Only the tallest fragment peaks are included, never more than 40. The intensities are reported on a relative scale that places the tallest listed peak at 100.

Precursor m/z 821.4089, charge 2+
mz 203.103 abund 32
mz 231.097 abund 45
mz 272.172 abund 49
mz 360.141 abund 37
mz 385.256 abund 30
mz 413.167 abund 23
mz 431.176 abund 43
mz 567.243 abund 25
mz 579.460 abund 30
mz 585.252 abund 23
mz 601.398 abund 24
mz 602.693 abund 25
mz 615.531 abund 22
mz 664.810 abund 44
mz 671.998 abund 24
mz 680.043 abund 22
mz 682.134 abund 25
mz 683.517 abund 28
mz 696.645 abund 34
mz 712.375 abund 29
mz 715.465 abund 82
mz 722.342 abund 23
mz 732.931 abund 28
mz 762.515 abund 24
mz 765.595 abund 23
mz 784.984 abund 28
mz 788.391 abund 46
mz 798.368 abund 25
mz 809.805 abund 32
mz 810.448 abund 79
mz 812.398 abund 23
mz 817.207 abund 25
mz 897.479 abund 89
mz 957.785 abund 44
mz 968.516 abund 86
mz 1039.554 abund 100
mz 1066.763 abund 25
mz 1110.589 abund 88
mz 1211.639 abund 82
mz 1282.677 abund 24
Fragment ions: 272.172 y2+ +PR, 385.256 y3+ +L, 810.448 y7+, 897.479 y8+ +S, 968.516 y9+ +A, 1039.554 y10+ +A, 1110.589 y11+ +A, 1211.639 y12+ +T, 1282.677 y13+ +A, 231.097 b2+ +TE, 360.141 b3+ +E, 431.176 b4+ +A, 413.167 b4-H2O+, 585.252 b6-H2O+, 203.103 a2+, 812.398 precursor-H2O++
Proposed peptide: TEEATAAASPQEALPR (confidence 0.99)
PTMs: none
Formula: C68H112N20O27
Calculated monoisotopic mass: 1640.8006 Da
Mass error: +1.6 ppm
From protein: RED family protein (TGME49_249360, A0A125YLV9)
Residues: 362-377
Taxon: Toxoplasma gondii
Neutral mass: 1640.803 Da
Order not fixed by the main ion series: T1-E2, P10-A13, P15-R16

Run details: Sample from Toxoplasma gondii ME49. Conditions of this sample: extract: streptavidin enrichment of biotinylated proteins, in-gel tryptic digest. Protease used: trypsin.